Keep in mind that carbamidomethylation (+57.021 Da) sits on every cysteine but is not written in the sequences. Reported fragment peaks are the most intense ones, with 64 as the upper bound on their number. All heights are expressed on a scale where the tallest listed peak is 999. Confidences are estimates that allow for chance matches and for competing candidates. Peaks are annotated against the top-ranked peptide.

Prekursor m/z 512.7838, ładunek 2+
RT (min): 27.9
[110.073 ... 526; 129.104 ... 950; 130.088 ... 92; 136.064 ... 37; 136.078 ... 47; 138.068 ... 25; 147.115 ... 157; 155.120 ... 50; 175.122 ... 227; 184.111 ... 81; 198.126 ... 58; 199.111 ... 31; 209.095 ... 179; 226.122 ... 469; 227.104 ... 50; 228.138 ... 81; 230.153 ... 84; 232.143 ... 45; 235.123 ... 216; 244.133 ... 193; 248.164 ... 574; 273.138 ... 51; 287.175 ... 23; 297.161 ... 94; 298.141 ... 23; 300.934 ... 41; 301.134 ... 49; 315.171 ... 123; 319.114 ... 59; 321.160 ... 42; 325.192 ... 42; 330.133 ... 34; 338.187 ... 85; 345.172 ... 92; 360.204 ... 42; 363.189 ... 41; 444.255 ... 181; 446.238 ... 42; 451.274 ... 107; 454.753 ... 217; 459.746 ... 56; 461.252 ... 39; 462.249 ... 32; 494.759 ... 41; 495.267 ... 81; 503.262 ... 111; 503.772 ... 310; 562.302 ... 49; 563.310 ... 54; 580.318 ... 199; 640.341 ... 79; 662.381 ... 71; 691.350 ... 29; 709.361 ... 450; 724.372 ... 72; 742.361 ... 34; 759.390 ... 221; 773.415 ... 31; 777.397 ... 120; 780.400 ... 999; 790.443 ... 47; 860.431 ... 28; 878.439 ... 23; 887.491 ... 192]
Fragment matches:
147.115,y1 +K
248.164,y2 +T
363.189,y3 +D
563.310,y5 +SI
662.381,y6 +V
790.443,y7 +Q
887.491,y8 +P
444.255,y8^2
235.123,b2 +HP
462.249,b4 +QV
777.397,b7 +SID
878.439,b8 +T
129.104,y1-18
130.088,y1-17
230.153,y2-18
773.415,y7-17
345.172,b3-18
759.390,b7-18
860.431,b8-18
503.772,precursor-18^2
325.192,internal PQV
640.341,internal PQVSID
110.073,imm(H)
Candidate sequences:
#1 HPQVSIDTK 99%
Mods: none; Matched intensity: 47%; Bond coverage: 7 of 8; Precursor neutral mass: 1023.553 Da; Order not fixed by the main ion series: S5-I6
Probable co-eluting peptide: DKAEEIYR (2+), giving y1 175.122, b2 244.133, b3 315.171, y2 338.187, y3 451.274, y4 580.318, y5 709.361, y6 780.400

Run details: Sample details: material: bacterial cells; medium: meat simulation medium; time: exponential growth phase. The proteins had been digested by trypsin. Acquired on Q Exactive HF-X with HCD.